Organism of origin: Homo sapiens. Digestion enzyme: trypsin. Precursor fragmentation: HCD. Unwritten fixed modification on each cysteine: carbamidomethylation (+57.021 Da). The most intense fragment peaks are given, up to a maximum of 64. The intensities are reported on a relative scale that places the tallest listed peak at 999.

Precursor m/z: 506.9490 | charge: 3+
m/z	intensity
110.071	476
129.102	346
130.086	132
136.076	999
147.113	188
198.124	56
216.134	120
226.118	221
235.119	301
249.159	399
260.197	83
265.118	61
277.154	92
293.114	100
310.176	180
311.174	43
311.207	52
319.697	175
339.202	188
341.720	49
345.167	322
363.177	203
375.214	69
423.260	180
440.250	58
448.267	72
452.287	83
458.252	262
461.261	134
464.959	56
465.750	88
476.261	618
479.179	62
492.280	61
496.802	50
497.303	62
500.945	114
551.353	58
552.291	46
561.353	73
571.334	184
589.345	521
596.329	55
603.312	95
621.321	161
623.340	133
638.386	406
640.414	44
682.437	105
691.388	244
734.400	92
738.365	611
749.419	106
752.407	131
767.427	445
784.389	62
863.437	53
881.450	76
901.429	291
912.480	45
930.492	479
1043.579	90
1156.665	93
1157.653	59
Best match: HPQLLYESKLYK
Conf.: confident
Runners-up: nothing close
Modified residues: none | Calculated mass: 1517.8242 Da | Precursor mass error: +0.6 ppm | Share of listed intensity explained: 82% | Bonds covered: 11 of 11 | Protein: Casein kinase I isoform alpha (CSNK1A1, P48729) | Position in protein: 54-65 | Precursor neutral mass: 1517.825 Da | Order not fixed by the main ion series: none
Assignments:
110.071	476	imm(H)
129.102	346	y1-18
130.086	132	y1-17
136.076	999	imm(Y)
147.113	188	y1
198.124	56	int(PQ-28)
216.134	120	int(SK)
226.118	221	int(PQ)
235.119	301	b2
249.159	399	int(LY-28)
260.197	83	unknown
265.118	61	int(YE-28)
277.154	92	int(LY)
293.114	100	int(YE)
310.176	180	y2
311.174	43	unknown
311.207	52	unknown
319.697	175	y5(2+)
339.202	188	int(PQL)
341.720	49	unknown
345.167	322	b3-18
363.177	203	b3
375.214	69	y6-18(2+)
423.260	180	y3
440.250	58	unknown
448.267	72	a4
452.287	83	int(PQLL)
458.252	262	b4-18
461.261	134	y11(3+)
464.959	56	unknown
465.750	88	y7(2+)
476.261	618	b4
479.179	62	unknown
492.280	61	int(SKLY)
496.802	50	unknown
497.303	62	unknown
500.945	114	p-18(3+)
551.353	58	y4
552.291	46	unknown
561.353	73	a5
571.334	184	b5-18
589.345	521	b5
596.329	55	b10-18(2+)
603.312	95	unknown
621.321	161	unknown
623.340	133	unknown
638.386	406	y5
640.414	44	unknown
682.437	105	unknown
691.388	244	y11(2+)
734.400	92	b6-18
738.365	611	unknown
749.419	106	y6-18
752.407	131	b6
767.427	445	y6
784.389	62	unknown
863.437	53	b7-18
881.450	76	b7
901.429	291	unknown
912.480	45	y7-18
930.492	479	y7
1043.579	90	y8
1156.665	93	y9
1157.653	59	unknown